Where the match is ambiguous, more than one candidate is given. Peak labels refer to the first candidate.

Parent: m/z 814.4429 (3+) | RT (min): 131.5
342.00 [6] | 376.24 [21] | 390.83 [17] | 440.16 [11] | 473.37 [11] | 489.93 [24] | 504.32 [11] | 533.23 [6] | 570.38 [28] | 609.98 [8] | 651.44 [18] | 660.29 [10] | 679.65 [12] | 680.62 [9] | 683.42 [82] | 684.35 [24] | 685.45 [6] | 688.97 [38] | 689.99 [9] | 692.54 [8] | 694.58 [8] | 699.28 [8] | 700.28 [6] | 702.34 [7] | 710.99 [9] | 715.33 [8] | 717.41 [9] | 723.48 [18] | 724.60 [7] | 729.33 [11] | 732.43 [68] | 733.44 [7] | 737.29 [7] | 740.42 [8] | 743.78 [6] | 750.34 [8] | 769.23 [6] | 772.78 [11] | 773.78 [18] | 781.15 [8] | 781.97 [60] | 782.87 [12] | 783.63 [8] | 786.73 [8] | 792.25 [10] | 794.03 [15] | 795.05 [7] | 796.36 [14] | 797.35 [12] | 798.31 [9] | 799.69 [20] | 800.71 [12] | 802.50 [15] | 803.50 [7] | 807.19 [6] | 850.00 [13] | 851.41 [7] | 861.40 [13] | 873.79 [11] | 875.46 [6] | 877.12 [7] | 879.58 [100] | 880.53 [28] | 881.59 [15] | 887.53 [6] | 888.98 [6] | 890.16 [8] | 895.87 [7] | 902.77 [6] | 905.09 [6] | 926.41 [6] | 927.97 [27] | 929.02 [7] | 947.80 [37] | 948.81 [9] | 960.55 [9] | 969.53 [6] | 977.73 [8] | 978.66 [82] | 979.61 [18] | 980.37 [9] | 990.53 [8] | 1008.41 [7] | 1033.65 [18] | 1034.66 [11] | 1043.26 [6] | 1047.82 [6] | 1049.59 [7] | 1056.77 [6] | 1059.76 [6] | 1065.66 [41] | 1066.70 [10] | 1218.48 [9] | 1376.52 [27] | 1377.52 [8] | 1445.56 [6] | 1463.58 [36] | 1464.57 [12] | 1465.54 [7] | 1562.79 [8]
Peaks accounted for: 376.24 is y1, 504.32 is y2, 651.44 is y3, 1008.41 is y5, 660.29 is y7^2, 1376.52 is y8, 688.97 is y8^2, 1463.58 is y9, 732.43 is y9^2, 570.38 is b3, 683.42 is b4, 978.66 is b7, 1065.66 is b8, 717.41 is b11^2, 895.87 is b13^2, 969.53 is b14^2, 1033.65 is b15^2, 861.40 is y4-H2O, 990.53 is y5-H2O, 723.48 is y9-H2O^2, 781.97 is y10^2 or b12^2, 879.58 is b6 or y4, 960.55 is b14-H2O^2 or b7-H2O, 1562.79 is b12 or y10, 684.35 is b4 13C, 979.61 is b7 13C, 1066.70 is b8 13C, 1377.52 is y8 13C, 1464.57 is y9 13C
Putative peptide: [TMT6plex]-VLQLPVVSGT[Dehydrated]C[Nethylmaleimide]EC[Nethylmaleimide]FQK[TMT6plex]
Posterior probability: 60%
Alternatives: [TMT6plex]-VLQLPVVSGTC[Nethylmaleimide]E[Dehydrated]C[Nethylmaleimide]FQK[TMT6plex] (25%)

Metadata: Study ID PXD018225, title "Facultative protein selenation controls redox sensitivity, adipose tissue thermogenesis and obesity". Source species: Mus musculus. Enzyme: trypsin. The mass spectrometer used was LTQ Orbitrap Velos, with CID as the fragmentation method. Fragment m/z values are accurate only to about 0.5.